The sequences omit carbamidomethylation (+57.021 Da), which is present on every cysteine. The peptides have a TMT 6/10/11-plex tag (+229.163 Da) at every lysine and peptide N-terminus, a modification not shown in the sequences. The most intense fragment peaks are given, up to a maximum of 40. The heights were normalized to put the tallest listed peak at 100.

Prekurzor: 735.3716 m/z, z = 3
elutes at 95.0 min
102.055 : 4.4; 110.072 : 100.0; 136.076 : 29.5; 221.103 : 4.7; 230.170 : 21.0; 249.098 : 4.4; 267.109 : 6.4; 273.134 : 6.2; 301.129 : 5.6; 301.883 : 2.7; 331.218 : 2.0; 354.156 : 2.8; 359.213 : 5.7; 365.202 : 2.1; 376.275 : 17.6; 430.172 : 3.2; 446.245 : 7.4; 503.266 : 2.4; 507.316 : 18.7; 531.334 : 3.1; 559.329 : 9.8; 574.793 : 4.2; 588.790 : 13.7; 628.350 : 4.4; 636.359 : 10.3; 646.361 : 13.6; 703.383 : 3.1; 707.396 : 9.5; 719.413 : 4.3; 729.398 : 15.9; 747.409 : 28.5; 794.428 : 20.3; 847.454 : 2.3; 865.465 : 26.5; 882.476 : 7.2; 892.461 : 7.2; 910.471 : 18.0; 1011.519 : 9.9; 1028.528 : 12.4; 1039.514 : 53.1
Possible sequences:
1. ESLSTYEHYASAEMK | 0.99
Chemical formula: C91[13C]8H152N20[15N]2O32S; Explained intensity: 96%; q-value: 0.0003; From protein: Titin (Ttn, A2ASS6); Location: 34312-34326; Protein's organism: Mus musculus; Neutral mass: 2203.093 Da
Ions assigned:
102.055  imm. E
110.072  imm. H
136.076  imm. Y
230.170  cleaved tag
249.098  internal-EH-H2O
267.109  internal-EH
273.134  internal-HY-CO
301.129  internal-HY
331.218  a1
359.213  b1
376.275  y1
430.172  internal-YEH
446.245  b2
507.316  y2
531.334  a3
559.329  b3
588.790  b8^2
628.350  b4-H2O
636.359  y3
646.361  b4
707.396  y4
719.413  a5
729.398  b5-H2O
747.409  b5
794.428  y5
847.454  y6-H2O
865.465  y6
882.476  a6
892.461  b6-H2O
910.471  b6
1011.519  a7
1028.528  y7
1039.514  b7

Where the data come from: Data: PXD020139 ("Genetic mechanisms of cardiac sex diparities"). Derived from Mus musculus. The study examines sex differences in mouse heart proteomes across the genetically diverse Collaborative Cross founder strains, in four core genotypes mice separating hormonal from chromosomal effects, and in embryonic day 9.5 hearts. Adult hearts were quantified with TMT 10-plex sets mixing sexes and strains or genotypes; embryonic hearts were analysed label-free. The sample: material: heart; mixed conditions: sexes and strains or genotypes in one TMT set; fraction: 3. The digesting enzyme was trypsin. Spectra were recorded on Q Exactive HF using HCD fragmentation.